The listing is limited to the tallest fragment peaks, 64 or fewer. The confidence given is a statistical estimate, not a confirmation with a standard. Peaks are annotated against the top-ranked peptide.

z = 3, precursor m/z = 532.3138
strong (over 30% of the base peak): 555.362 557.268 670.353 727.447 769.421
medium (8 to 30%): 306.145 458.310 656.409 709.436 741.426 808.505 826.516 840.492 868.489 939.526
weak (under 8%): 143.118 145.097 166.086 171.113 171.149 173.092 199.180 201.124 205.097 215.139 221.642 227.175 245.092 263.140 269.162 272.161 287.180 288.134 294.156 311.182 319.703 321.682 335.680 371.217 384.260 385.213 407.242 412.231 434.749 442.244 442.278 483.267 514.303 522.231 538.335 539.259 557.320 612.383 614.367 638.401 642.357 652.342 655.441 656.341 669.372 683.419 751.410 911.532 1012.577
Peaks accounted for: 458.310 y4, 555.362 y5, 656.409 y6, 727.447 y7, 826.516 y8, 442.244 b4, 557.268 b5, 670.353 b6, 335.680 b6^2, 769.421 b7, 385.213 b7^2, 868.489 b8, 434.749 b8^2, 939.526 b9, 227.175 y2-H2O, 384.260 y3-NH3, 538.335 y5-NH3, 638.401 y6-H2O, 319.703 y6-H2O^2, 709.436 y7-H2O, 808.505 y8-H2O, 539.259 b5-H2O, 652.342 b6-H2O, 751.410 b7-H2O, 642.357 a6, 741.426 a7, 840.492 a8, 911.532 a9, 143.118 VA-CO internal, 145.097 AT-CO internal, 171.113 VA internal, 173.092 AT internal, 272.161 VAT internal, 311.182 PGR internal, 412.231 TPGR internal
Proposed peptides:
  ERGVDIVVATPGRLL (prob. 0.99)
Mods: none | Elemental formula: C70H123N21O21 | Calculated mass: 1593.9202 Da | Matched intensity: 86% | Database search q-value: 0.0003 | Neutral mass: 1593.920 Da | Residues whose order the peaks leave open: E1-V4, G12-L15

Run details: Material from Caenorhabditis elegans was analysed. The proteins underwent chymotrypsin digestion.